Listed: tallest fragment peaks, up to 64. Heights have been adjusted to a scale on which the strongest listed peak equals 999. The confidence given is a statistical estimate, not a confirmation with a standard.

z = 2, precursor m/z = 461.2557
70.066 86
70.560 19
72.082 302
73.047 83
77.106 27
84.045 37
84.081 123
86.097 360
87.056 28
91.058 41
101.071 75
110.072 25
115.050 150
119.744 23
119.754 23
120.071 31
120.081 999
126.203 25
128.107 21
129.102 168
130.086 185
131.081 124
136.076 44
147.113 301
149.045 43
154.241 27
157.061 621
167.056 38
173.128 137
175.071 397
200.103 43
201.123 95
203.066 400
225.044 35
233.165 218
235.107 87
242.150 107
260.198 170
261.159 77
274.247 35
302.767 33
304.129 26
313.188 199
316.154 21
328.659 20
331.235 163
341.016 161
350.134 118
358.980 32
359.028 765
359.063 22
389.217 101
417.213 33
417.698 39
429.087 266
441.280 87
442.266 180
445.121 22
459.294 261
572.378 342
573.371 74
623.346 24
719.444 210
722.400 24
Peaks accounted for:
* 120.08 = F immonium
* 203.07 = b2
* 175.07 = a2
* 86.10 = L/I immonium
* 572.38 = y5
* 147.11 = y1
* 459.29 = y4
* 233.17 = internal FL-CO
* 719.44 = y6
* 313.19 = internal LQA
* 130.09 = y1-NH3
* 442.27 = y4-NH3
* 260.20 = y2
* 129.10 = y1-H2O
* 331.24 = y3
* 84.08 = K-NH3 immonium
* 350.13 = b3
* 242.15 = internal LQ
* 389.22 = internal FLQ
* 441.28 = y4-H2O
* 261.16 = internal FL
* 101.07 = Q immonium
* 200.10 = internal QA
* 84.05 = Q-NH3 immonium
Candidates:
#1 SDFLQALK (near certain)
Modifications: none; Chemical formula: C42H68N10O13; Calculated monoisotopic mass: 920.4967 Da; Error: +0.1 ppm; Bond coverage: 6 of 7; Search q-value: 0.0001; Protein match: MICOS complex subunit Mic60 (Mitofilin, P91928); Species: Drosophila melanogaster; Observed mass: 920.497 Da

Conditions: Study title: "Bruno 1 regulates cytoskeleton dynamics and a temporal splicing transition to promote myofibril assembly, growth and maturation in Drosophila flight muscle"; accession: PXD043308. Sample origin: Drosophila melanogaster. The sample: material: flight muscle. The sample was digested using trypsin. Tandem mass spectra were obtained on Q Exactive HF by means of HCD fragmentation.